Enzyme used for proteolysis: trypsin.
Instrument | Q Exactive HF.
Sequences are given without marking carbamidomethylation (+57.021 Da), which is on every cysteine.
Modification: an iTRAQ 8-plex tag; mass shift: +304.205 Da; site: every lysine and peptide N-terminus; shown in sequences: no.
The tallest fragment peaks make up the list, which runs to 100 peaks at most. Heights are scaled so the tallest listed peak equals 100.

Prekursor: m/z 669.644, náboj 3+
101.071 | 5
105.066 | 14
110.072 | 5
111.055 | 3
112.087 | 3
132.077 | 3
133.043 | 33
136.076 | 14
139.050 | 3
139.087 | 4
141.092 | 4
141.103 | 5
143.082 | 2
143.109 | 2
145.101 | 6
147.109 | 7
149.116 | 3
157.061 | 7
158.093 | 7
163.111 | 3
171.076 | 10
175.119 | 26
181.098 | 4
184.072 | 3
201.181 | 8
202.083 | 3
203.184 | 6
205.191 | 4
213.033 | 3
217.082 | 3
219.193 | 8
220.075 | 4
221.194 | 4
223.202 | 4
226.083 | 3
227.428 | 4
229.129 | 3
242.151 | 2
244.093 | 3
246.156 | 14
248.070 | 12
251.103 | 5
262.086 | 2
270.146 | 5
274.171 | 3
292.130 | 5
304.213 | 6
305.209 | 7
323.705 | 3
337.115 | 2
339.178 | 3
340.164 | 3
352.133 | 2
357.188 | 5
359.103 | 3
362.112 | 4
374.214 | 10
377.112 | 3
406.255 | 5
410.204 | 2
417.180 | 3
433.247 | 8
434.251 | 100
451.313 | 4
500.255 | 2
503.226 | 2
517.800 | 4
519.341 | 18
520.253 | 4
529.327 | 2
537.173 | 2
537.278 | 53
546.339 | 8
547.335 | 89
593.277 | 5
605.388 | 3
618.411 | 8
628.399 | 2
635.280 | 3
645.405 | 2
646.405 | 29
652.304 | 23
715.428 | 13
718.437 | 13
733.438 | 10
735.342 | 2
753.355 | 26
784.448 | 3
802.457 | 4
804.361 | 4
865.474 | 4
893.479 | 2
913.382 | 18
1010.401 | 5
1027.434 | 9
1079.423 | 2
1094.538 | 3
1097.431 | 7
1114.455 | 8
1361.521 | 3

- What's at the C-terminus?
  Arginine, symbol R.

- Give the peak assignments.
  y1 175.119; y2 246.156; y3 374.214; y4 537.278; y5 652.304; y6 753.355; y7 913.382; y8 1027.434; y9 1114.455; y11 1361.521; b1 434.251; b2 547.335; b3 646.405; b4 733.438; b7 1094.538; y1-NH3 158.093; y2-NH3 229.129; y3-NH3 357.188; y4-NH3 520.253; y5-NH3 635.280; y6-H2O 735.342; y8-NH3 1010.401; y9-NH3 1097.431; b2-H2O 529.327; b3-H2O 628.399; b4-H2O 715.428; a1 406.255; a2 519.341; a3 618.411; int. SN-H2O 184.072; int. SN 202.083; int. TD 217.082; int. SC-CO 220.075; int. SC 248.070; int. CT 262.086; int. YQ 292.130; int. CTD-H2O 359.103; int. CSN 362.112; int. CTD 377.112; imm(Q) 101.071; imm(R-NH3) 112.087; imm(C(cam)) 133.043; imm(Y) 136.076

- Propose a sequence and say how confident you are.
  ELVSCSNCTDYQAR
Certainty: almost certain
Also possible: n/a